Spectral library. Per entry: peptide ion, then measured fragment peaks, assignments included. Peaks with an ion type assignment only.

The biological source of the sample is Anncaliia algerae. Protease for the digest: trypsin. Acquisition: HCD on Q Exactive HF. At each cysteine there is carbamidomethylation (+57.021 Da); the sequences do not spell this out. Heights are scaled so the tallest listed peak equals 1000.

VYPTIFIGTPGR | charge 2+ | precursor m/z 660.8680
747.41 Th, 1000 = y7
136.08 Th, 834 = imm(Y)
487.26 Th, 812 = y5
1058.60 Th, 676 = y10
235.14 Th, 628 = a2
600.34 Th, 530 = y6
860.50 Th, 476 = y8
294.18 Th, 368 = int. PTI-H2O
961.55 Th, 288 = y9
175.12 Th, 283 = y1
459.26 Th, 255 = int. PTIF
312.19 Th, 234 = int. PTI
120.08 Th, 187 = imm(F)
529.80 Th, 163 = y10++
263.14 Th, 147 = b2
430.24 Th, 137 = y4
469.25 Th, 128 = y5-H2O
431.27 Th, 120 = int. IFIG
329.19 Th, 110 = y3
362.21 Th, 87 = int. TIF
443.23 Th, 81 = b4-H2O
112.09 Th, 74 = imm(R-NH3)
Confidence: secure, 99%

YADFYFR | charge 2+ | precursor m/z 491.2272
136.08 Th, 1000 = imm(Y)
120.08 Th, 904 = imm(F)
207.11 Th, 306 = a2
175.12 Th, 254 = y1
747.34 Th, 144 = y5
818.38 Th, 140 = y6
632.32 Th, 131 = y4
235.11 Th, 96 = b2
112.09 Th, 69 = imm(R-NH3)
158.09 Th, 59 = y1-NH3
Confidence: probable, 90%

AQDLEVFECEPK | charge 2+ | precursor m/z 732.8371
315.13 Th, 1000 = b3
200.10 Th, 842 = b2
129.10 Th, 611 = y1-H2O
183.08 Th, 570 = b2-NH3
244.17 Th, 486 = y2
201.12 Th, 445 = int. DL-CO
809.34 Th, 437 = y6
908.41 Th, 429 = y7
1037.46 Th, 428 = y8
358.16 Th, 408 = int. DLE
147.11 Th, 352 = y1
229.12 Th, 334 = int. DL
533.24 Th, 321 = y4
120.08 Th, 312 = imm(F)
1265.56 Th, 237 = y10
244.09 Th, 226 = int. QD
340.15 Th, 208 = int. DLE-H2O
355.20 Th, 204 = y3-H2O
130.09 Th, 168 = y1-NH3
298.10 Th, 166 = b3-NH3
Confidence: secure, 99%